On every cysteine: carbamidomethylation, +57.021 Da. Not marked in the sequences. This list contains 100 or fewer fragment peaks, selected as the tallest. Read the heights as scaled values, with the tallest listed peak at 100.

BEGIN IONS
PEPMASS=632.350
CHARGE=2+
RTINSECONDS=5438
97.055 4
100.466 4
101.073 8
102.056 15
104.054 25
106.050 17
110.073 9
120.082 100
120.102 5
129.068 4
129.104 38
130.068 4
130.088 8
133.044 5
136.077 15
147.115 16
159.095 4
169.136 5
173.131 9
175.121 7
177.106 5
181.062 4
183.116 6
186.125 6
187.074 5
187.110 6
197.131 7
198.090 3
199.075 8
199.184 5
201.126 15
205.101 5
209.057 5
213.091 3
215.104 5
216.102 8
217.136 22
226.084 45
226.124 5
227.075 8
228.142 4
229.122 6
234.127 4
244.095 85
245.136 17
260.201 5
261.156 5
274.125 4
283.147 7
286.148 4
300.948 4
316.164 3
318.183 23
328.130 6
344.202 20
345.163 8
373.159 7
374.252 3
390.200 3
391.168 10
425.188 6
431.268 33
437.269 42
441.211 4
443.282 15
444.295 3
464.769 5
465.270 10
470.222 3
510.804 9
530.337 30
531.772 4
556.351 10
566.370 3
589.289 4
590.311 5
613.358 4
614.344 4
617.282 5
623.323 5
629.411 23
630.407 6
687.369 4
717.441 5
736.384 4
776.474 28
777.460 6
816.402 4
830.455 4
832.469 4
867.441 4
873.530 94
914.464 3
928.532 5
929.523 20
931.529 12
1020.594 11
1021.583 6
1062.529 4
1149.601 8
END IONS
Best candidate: ENFPFVVLGNK
Estimated confidence: very strong
Formula: C60H90N14O16
Calculated monoisotopic mass: 1262.6659 Da
Bond coverage: 9 of 10
Organism: Homo sapiens
Observed mass: 1262.685 Da
Peptide ends: one end was not made by the enzyme
Fragment assignments: {"a1": 102.056, "immonium F": 120.082, "y1-H2O": 129.104, "y1-NH3": 130.088, "y1": 147.115, "a2": 216.102, "b2-H2O": 226.084, "b2": 244.095, "y2": 261.156, "y3": 318.183, "int(PFV)": 344.202, "b3-H2O": 373.159, "b3": 391.168, "y4": 431.268, "y8++": 437.269, "y9++": 510.804, "y5": 530.337, "b5-H2O": 617.282, "y6": 629.411, "y7": 776.474, "b7-NH3": 816.402, "y8": 873.530, "y9": 1020.594}

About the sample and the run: Sample organism: Homo sapiens. Experimental condition: strain: HK-2; material: cells. The protease used was trypsin. Instrument: Q Exactive; fragmentation: HCD.